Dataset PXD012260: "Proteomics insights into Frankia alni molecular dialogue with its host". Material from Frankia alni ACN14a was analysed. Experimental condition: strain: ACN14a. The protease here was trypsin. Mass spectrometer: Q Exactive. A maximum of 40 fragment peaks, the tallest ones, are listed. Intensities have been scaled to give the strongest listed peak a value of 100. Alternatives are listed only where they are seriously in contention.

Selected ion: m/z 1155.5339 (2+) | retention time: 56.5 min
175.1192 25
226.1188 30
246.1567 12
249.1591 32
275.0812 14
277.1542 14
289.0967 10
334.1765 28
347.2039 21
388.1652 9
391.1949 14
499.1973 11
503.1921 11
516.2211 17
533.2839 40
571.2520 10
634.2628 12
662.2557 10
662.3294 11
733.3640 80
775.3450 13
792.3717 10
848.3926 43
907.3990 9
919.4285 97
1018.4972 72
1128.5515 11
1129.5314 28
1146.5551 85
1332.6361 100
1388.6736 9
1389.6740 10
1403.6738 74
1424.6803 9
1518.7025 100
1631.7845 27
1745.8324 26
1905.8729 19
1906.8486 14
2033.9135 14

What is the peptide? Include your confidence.
- YIGAC[+57.0215]NLDAWQVADAEWTAR (confident)

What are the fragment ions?
175.12 -> y1+, 246.16 -> y2+, 249.16 -> a2+, 275.08 -> int. C[+57.0215]N, 277.15 -> b2+, 289.10 -> int. GAC[+57.0215], 334.18 -> b3+, 347.20 -> y3+, 388.17 -> int. C[+57.0215]NL, 503.19 -> int. C[+57.0215]NLD, 533.28 -> y4+, 662.26 -> b6-NH3+, 662.33 -> y5+, 733.36 -> y6+, 775.35 -> b7-NH3+, 792.37 -> b7+, 848.39 -> y7+, 907.40 -> b8+, 919.43 -> y8+, 1018.50 -> y9+, 1128.55 -> y10-H2O+, 1129.53 -> y10-NH3+, 1146.56 -> y10+, 1332.64 -> y11+, 1403.67 -> y12+, 1518.70 -> y13+, 1631.78 -> y14+, 1745.83 -> y15+, 1905.87 -> y16+, 2033.91 -> y18+

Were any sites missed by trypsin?
Missed sites: 0.

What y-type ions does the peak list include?
y1, y2, y3, y4, y5, y6, y7, y8, y9, y10, y11, y12, y13, y14, y15, y16 and y18.